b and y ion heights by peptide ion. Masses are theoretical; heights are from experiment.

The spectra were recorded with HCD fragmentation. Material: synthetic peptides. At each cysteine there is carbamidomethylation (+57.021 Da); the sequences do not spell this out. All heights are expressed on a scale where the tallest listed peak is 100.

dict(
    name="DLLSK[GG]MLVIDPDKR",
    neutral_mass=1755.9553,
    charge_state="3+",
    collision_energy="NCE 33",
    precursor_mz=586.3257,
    peak_mz=[175.119,229.118,258.150,303.214,315.664,342.202,372.206,418.241,421.740,429.234,478.282,515.294,543.802,630.321,664.871,671.372,708.387,743.405,764.929,802.413,842.473,915.497,955.557,1014.565,1086.598],
    I=[13.0,60.0,21.0,62.0,6.0,9.0,10.0,4.0,6.0,3.0,3.0,100.0,8.0,46.0,16.0,3.0,64.0,59.0,48.0,8.0,34.0,11.0,26.0,12.0,25.0],
    label=["y1","b2","y4^2+","y2","y5^2+","b3","y6^2+","y3","y7^2+","b4","y8^2+","y4","y9^2+","y5","y10^2+","b5","y11^2+","y6","y12^2+","b6","y7","b7","y8","b8","y9"]
)

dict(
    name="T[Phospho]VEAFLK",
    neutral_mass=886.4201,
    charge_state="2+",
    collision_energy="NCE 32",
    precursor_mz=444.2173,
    peak_mz=[147.113,260.197,353.710,407.265,478.302,607.345,706.413],
    I=[16.0,23.0,13.0,15.0,42.0,100.0,62.0],
    label=["y1","y2","y6^2+","y3","y4","y5","y6"]
)

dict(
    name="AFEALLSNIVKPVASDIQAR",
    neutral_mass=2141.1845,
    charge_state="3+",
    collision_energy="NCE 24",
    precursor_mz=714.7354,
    peak_mz=[219.113,348.155,374.215,419.193,478.762,487.299,532.277,542.809,592.343,593.845,602.326,642.372,645.361,648.885,689.358,705.907,732.393,749.423,760.395,805.965,846.436,859.463,862.507,898.025,956.516,959.520,962.547,1058.588,1084.611,1183.679,1186.683],
    I=[45.0,23.0,2.0,26.0,36.0,7.0,24.0,38.0,9.0,2.0,3.0,4.0,15.0,6.0,12.0,20.0,4.0,81.0,21.0,100.0,3.0,5.0,62.0,72.0,50.0,13.0,88.0,16.0,4.0,2.0,3.0],
    label=["b2","b3","y3","b4","y9^2+","y4","b5","y10^2+","y11^2+","b11^2+","y5","b12^2+","b6","y12^2+","y6","y13^2+","b7","y14^2+","y7","y15^2+","b8","y8","y16^2+","y17^2+","y9","b9","y18^2+","b10","y10","y11","b11"]
)

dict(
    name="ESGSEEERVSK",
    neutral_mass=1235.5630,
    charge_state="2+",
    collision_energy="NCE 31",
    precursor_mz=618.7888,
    peak_mz=[147.113,217.082,234.145,361.135,438.725,482.241,489.314,510.751,554.267,618.357,747.400,876.442,904.364,963.474,1003.433,1020.496,1090.465,1107.528],
    I=[57.0,28.0,64.0,6.0,6.0,33.0,34.0,88.0,100.0,66.0,73.0,56.0,8.0,41.0,24.0,83.0,35.0,10.0],
    label=["y1","b2","y2","b4","y7^2+","y8^2+","y4","y9^2+","y10^2+","y5","y6","y7","b8","y8","b9","y9","b10","y10"]
)

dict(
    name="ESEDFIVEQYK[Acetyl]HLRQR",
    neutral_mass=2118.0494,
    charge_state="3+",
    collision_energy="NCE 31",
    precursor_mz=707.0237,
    peak_mz=[175.119,217.082,440.267,461.151,521.799,585.828,650.349,699.884,756.426,829.960,887.473,951.995,995.511],
    I=[2.0,4.0,2.0,2.0,4.0,15.0,35.0,100.0,77.0,40.0,37.0,25.0,11.0],
    label=["y1","b2","y6^2+","b4","y7^2+","y8^2+","y9^2+","y10^2+","y11^2+","y12^2+","y13^2+","y14^2+","y15^2+"]
)

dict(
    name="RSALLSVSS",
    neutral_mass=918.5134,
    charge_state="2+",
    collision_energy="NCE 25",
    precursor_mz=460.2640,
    peak_mz=[106.050,193.082,292.150,314.692,364.227,379.182,407.743,428.262,492.266,541.346,628.378,727.446,814.478],
    I=[16.0,65.0,2.0,5.0,5.0,1.0,17.0,6.0,1.0,14.0,39.0,100.0,16.0],
    label=["y1","y2","y3","b6^2+","b7^2+","y4","b8^2+","b4","y5","b5","b6","b7","b8"]
)

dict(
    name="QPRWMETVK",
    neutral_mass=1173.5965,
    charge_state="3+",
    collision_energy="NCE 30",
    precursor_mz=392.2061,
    peak_mz=[147.113,246.181,304.160,347.229,382.220,465.219,475.250,476.271,514.753,523.776,568.299,607.312],
    I=[100.0,26.7,18.9,28.9,16.7,5.6,2.2,40.0,22.2,14.4,2.2,11.1],
    label=["y1","y2","y5^2+","y3","b3","b7^2+","y7^2+","y4","b8^2+","y8^2+","b4","y5"]
)

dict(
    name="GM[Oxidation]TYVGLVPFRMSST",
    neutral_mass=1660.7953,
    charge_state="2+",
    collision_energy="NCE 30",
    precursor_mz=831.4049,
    peak_mz=[205.064,207.098,306.112,469.175,568.244,581.271,738.349,825.392,837.417,924.461,1037.545,1094.566,1193.635,1356.698,1457.746],
    I=[14.0,2.0,17.0,7.0,5.0,3.0,3.0,100.0,2.0,27.0,9.0,78.0,33.0,7.0,6.0],
    label=["b2","y2","b3","b4","b5","y5","b7","y7","b8","y8","y9","y10","y11","y12","y13"]
)

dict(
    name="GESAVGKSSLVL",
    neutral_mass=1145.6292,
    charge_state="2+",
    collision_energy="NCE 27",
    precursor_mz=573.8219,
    peak_mz=[132.102,187.071,231.170,274.103,315.166,345.140,401.755,402.198,444.209,458.740,480.790,501.230,508.275,629.325,646.413,703.435,716.357,802.503,803.389,873.540,916.473,960.572,1015.542],
    I=[33.0,22.0,35.0,13.0,1.0,16.0,2.0,2.0,18.0,13.0,1.0,2.0,7.0,4.0,4.0,58.0,3.0,32.0,11.0,8.0,100.0,16.0,27.0],
    label=["y1","b2","y2","b3","b7^2+","b4","y8^2+","b9^2+","b5","b10^2+","y10^2+","b6","b11^2+","b7","y6","y7","b8","y8","b9","y9","b10","y10","b11"]
)

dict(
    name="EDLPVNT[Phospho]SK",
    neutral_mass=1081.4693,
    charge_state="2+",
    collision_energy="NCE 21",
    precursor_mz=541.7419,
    peak_mz=[147.113,234.145,245.077,358.161,363.165,415.159,419.707,529.202,628.270,725.323,838.407,953.434],
    I=[1.0,2.0,28.0,14.0,89.0,3.0,15.0,13.0,9.0,100.0,8.0,1.0],
    label=["y1","y2","b2","b3","y6^2+","y3","y7^2+","y4","y5","y6","y7","y8"]
)

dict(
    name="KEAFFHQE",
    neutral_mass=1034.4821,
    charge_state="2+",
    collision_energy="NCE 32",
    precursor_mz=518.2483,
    peak_mz=[148.060,258.145,276.119,329.182,380.692,413.178,444.722,476.250,560.246,623.319,707.315,760.378,778.352,907.394],
    I=[4.7,17.2,37.5,9.4,28.1,100.0,31.2,9.4,40.6,21.9,25.0,90.6,89.0,75.0],
    label=["y1","b2","y2","b3","b6^2+","y3","b7^2+","b4","y4","b5","y5","b6","y6","y7"]
)

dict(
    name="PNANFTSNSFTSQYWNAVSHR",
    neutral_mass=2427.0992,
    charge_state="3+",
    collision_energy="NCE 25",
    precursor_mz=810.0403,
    peak_mz=[212.103,283.140,397.183,399.210,498.278,544.251,569.315,624.299,683.358,869.438,892.411,942.935,1016.469,1032.501,1073.490,1109.009,1166.031,1247.592],
    I=[66.7,33.3,16.7,50.0,33.3,33.3,16.7,16.7,50.0,66.7,50.0,100.0,33.3,50.0,50.0,83.3,33.3,16.7],
    label=["b2","b3","b4","y3","y4","b5","y5","y10^2+","y6","y7","y15^2+","y16^2+","y17^2+","y8","y18^2+","y19^2+","y20^2+","y10"]
)

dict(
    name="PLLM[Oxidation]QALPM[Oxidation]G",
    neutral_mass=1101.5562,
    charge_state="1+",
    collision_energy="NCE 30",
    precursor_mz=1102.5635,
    peak_mz=[211.144,320.127,324.228,433.212,471.264,599.322,670.359,783.443],
    I=[11.0,39.0,22.0,6.0,37.0,28.0,100.0,59.0],
    label=["b2","y3","b3","y4","b4","b5","b6","b7"]
)